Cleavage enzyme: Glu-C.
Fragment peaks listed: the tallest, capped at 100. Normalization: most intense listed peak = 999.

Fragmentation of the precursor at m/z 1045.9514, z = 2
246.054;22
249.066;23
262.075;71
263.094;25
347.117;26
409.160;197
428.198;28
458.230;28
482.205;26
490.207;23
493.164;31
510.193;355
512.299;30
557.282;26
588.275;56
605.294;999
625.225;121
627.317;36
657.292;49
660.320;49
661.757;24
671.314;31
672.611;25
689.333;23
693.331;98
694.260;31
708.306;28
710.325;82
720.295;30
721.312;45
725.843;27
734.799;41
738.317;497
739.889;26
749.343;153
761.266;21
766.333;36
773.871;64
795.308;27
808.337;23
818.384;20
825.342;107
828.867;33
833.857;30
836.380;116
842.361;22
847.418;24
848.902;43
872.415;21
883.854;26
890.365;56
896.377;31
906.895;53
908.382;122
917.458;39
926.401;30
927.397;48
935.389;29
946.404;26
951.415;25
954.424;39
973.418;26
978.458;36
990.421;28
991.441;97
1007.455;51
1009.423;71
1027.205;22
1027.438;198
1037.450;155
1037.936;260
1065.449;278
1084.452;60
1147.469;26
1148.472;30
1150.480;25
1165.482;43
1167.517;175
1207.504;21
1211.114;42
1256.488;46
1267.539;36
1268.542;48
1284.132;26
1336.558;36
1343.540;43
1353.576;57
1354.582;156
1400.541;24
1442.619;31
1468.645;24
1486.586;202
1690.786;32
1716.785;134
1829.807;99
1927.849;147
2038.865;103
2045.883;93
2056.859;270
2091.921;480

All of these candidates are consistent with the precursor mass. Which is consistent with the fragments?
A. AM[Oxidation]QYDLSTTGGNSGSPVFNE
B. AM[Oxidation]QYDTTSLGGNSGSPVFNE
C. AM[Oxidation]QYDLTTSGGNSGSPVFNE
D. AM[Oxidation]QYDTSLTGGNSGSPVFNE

Choice A, AM[Oxidation]QYDLSTTGGNSGSPVFNE.

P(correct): 0.99
Labelled peaks:
* 482.205 = a4
* 510.193 = b4
* 588.275 = y5-NH3
* 605.294 = y5
* 625.225 = b5
* 720.295 = b6-H2O
* 738.317 = b6
* 749.343 = y7
* 818.384 = y8-H2O
* 825.342 = b7
* 836.380 = y8
* 908.382 = b8-H2O
* 926.401 = b8
* 990.421 = y10-NH3
* 1007.455 = y10
* 1009.423 = b9-H2O
* 1027.438 = b9
* 1037.450 = prec-NH3^2
* 1084.452 = b10
* 1148.472 = y12-NH3
* 1336.558 = y14-NH3
* 1353.576 = y14
* 1486.586 = b15
* 1829.807 = b18